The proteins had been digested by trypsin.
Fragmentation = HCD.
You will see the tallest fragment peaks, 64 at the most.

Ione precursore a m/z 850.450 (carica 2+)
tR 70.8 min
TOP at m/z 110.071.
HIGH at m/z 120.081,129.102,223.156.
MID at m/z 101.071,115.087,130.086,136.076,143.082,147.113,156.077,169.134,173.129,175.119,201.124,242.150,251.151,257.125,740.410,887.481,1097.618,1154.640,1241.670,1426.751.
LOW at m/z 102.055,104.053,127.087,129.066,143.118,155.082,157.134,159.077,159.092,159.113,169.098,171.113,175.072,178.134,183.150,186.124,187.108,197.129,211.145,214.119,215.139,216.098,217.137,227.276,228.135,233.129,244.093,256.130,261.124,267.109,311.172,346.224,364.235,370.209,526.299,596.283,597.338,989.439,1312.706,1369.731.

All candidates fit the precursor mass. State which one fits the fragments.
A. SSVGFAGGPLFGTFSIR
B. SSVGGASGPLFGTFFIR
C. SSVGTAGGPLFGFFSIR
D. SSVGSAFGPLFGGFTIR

B. Matched b and y ions by option: 4 for A, 10 for B, 4 for C and 4 for D.

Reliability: 0.90
Explained peaks:
120.081: immonium F
175.072: b2
175.119: y1
214.119: internal VGG
216.098: internal GAS
256.130: b3-H2O
740.410: y6
887.481: y7
1097.618: y9
1154.640: y10
1241.670: y11
1312.706: y12
1369.731: y13
1426.751: y14